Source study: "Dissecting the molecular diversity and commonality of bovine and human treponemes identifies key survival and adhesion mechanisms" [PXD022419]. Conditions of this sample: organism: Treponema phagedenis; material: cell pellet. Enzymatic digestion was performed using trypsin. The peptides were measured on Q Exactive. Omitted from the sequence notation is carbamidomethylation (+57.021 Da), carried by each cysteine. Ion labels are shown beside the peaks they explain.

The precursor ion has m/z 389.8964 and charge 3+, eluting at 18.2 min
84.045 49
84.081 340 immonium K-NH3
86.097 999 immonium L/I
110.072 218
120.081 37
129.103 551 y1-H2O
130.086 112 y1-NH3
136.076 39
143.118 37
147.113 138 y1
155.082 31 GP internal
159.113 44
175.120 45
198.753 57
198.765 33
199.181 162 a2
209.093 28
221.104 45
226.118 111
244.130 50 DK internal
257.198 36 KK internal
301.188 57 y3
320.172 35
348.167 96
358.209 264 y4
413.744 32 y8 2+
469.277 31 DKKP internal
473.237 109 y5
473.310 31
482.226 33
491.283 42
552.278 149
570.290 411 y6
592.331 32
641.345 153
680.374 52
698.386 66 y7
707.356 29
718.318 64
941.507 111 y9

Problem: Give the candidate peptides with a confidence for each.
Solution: LLDKKPN[Deamidated]GPGK 99%

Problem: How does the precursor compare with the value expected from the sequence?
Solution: m/z (calc) = 389.8959; error = +1.2 ppm.

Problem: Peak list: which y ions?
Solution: y1, y3, y4, y5, y6, y7, y8 and y9.

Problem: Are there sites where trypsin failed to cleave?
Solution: 1, after K4.

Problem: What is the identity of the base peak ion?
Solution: The m/z 86.097 peak is immonium L/I, meaning the immonium ion of leucine or isoleucine.